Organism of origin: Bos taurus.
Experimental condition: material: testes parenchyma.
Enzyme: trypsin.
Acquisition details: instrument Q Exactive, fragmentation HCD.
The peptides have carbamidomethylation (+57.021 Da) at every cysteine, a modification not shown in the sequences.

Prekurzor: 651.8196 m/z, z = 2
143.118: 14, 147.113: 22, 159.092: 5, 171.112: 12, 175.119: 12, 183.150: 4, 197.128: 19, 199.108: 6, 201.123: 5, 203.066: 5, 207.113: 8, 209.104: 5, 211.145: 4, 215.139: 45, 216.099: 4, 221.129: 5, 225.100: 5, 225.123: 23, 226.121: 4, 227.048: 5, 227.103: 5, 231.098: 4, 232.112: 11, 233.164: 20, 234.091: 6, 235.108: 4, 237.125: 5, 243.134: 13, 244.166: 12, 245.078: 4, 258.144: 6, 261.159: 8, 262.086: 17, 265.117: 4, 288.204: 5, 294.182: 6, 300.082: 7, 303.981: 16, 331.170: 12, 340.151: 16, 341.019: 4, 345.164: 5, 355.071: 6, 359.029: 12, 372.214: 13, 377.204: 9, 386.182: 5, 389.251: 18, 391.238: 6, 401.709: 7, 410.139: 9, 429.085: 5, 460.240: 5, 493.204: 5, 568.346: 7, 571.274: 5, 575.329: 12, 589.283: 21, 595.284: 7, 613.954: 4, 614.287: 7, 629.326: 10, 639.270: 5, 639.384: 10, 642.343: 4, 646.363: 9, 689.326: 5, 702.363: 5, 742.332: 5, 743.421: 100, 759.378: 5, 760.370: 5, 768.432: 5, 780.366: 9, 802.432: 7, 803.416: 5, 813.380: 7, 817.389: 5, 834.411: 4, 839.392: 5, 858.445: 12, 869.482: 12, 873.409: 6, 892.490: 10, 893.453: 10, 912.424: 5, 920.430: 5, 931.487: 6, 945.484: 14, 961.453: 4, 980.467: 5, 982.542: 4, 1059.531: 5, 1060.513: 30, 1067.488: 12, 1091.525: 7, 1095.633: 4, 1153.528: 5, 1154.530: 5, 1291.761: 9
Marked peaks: 175.12 = y1 +R | 288.20 = y2 +L | 389.25 = y3 +T | 575.33 = y4 +W | 646.36 = y5 +A | 743.42 = y6 +P | 372.21 = y6 2+ | 858.45 = y7 +D | 945.48 = y8 +S | 1060.51 = y9 +D | 243.13 = b2 +EL | 225.12 = b2-H2O | 340.15 = b3-H2O | 639.27 = b6-H2O | 215.14 = a2 | 159.09 = imm(W)
Best match: ELDSDPAWTLR (almost certain)
Precursor error: -0.4 ppm; Matched intensity: 35%; Cleavages seen: 9 of 10; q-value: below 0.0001; Source protein: Undifferentiated embryonic cell transcription factor 1 (UTF1, F1MEP4); Measured neutral mass: 1301.625 Da; Order not fixed by the main ion series: E1-L2